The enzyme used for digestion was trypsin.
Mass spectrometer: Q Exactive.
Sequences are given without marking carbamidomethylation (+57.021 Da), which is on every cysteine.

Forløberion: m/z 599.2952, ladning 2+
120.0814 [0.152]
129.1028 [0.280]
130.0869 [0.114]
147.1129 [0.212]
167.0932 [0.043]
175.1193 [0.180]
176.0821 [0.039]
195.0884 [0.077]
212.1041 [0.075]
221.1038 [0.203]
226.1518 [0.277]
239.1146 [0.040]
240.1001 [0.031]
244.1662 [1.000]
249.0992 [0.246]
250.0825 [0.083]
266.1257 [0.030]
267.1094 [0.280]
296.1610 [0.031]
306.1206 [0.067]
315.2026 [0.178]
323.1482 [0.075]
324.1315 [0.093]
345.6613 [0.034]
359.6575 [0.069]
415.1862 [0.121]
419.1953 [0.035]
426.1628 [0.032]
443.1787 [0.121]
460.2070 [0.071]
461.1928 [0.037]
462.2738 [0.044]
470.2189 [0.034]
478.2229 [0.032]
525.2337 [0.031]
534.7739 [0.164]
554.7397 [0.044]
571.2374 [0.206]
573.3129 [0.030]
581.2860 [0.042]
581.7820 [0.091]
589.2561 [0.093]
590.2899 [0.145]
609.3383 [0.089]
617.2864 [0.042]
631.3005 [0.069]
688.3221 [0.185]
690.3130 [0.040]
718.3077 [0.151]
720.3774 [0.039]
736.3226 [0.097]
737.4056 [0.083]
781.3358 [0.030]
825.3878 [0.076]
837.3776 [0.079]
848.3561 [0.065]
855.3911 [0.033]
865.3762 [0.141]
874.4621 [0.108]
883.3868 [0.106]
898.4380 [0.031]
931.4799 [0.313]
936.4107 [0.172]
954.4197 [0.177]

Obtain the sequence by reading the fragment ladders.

Precursor m/z 599.2952 at 2+ works out to 1196.576 Da neutral mass.

y ladder, starting at 19.018 for water plus a proton, read from the C-terminus:
y1 147.1129: +128.0951 = K
y2 244.1662: +97.0533 = P
y3 315.2026: +71.0364 = A
y4 462.2738: +147.0712 = F
y5 609.3383: +147.0645 = F
y6 737.4056: +128.0673 = Q
y7 874.4621: +137.0565 = H
y8 931.4799: +57.0178 = G
The last y ion falls 266.10 short of MH+, which corresponds to perhaps E + H (order unknown)

For the b series, read from the N-terminus and start from a proton (1.007):
b2 267.1094: +266.1021 = perhaps E + H (order unknown)
b3 324.1315: +57.0221 = G
b4 461.1928: +137.0613 = H
b5 589.2561: +128.0633 = Q
b6 736.3226: +147.0665 = F
b7 883.3868: +147.0642 = F
b8 954.4197: +71.0329 = A
Last b ion to whole peptide (MH+, less water): 225.15 = perhaps K + P (order unknown)

From these steps alone: [gap 266.1021]GHQFFAPK.

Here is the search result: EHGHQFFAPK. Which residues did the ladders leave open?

EH weighs 266.102, for the gap of 266.1021.
Peptide mass: 1196.573 Da (calculated).

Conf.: 0.99
Peak assignments: 147.1129 [y1 +K] | 244.1662 [y2 +P] | 315.2026 [y3 +A] | 462.2738 [y4 +F] | 609.3383 [y5 +F] | 737.4056 [y6 +Q] | 874.4621 [y7 +H] | 931.4799 [y8 +G] | 534.7739 [y9++ +H] | 267.1094 [b2 +EH] | 324.1315 [b3 +G] | 461.1928 [b4 +H] | 589.2561 [b5 +Q] | 736.3226 [b6 +F] | 883.3868 [b7 +F] | 954.4197 [b8 +A] | 129.1028 [y1-H2O] | 130.0869 [y1-NH3] | 720.3774 [y6-NH3] | 249.0992 [b2-H2O] | 306.1206 [b3-H2O] | 443.1787 [b4-H2O] | 571.2374 [b5-H2O] | 718.3077 [b6-H2O] | 359.6575 [b6-H2O++] | 865.3762 [b7-H2O] | 936.4107 [b8-H2O] | 239.1146 [a2] | 855.3911 [a7] | 590.2899 [precursor-H2O++] | 167.0932 [HG-CO internal] | 195.0884 [HG internal] | 266.1257 [HQ internal] | 323.1482 [GHQ internal] | 460.2070 [HGHQ internal] | 470.2189 [GHQF internal] | 120.0814 [imm. F]